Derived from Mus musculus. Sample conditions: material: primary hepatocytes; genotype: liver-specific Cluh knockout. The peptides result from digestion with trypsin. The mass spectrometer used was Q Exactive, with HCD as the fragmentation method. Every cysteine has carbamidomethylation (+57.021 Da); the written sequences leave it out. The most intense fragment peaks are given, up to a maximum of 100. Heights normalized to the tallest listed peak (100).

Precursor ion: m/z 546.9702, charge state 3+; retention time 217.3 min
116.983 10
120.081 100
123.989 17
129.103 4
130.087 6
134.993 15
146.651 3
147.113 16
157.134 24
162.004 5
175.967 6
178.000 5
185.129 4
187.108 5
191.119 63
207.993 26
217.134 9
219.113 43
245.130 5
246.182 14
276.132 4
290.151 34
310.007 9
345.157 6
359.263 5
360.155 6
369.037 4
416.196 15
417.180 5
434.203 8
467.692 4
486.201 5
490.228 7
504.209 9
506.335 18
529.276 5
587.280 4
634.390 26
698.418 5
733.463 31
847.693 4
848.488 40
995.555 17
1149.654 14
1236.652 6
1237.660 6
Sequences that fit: {"AFAISGPFN(deam)VQFLVK": "confident"}
Modifications: deamidation on N9 | Calculated monoisotopic mass: 1637.8817 Da | Bonds covered: 11 of 14 | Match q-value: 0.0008 | Taxon: Mus musculus
Interpreted peaks:
* 147.113 = y1
* 246.182 = y2
* 359.263 = y3
* 506.335 = y4
* 634.390 = y5
* 733.463 = y6
* 848.488 = y7
* 995.555 = y8
* 1236.652 = y11
* 219.113 = b2
* 290.151 = b3
* 129.103 = y1-H2O
* 130.087 = y1-NH3
* 529.276 = b6-H2O
* 191.119 = a2
* 157.134 = internal AI-CO
* 185.129 = internal AI
* 217.134 = internal PF-CO
* 245.130 = internal PF
* 276.132 = internal QF
* 360.155 = internal PFN(deam)
* 417.180 = internal GPFN(deam)
* 490.228 = internal FN(deam)VQ
* 587.280 = internal PFN(deam)VQ
* 120.081 = imm. F
* 1237.660 = y11 13C